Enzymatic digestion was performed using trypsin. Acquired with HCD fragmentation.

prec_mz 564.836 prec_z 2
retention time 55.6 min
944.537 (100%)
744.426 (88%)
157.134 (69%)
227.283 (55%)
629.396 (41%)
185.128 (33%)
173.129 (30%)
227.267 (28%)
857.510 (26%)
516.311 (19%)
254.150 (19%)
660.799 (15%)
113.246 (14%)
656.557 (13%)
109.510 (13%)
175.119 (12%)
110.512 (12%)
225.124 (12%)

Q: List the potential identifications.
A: ALSIDLLVER (prob. 99%)

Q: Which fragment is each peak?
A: a2 (157.134), y1 (175.119), b2 (185.128), b3-H2O (254.150), y4 (516.311), y5 (629.396), y6 (744.426), y7 (857.510), y8 (944.537)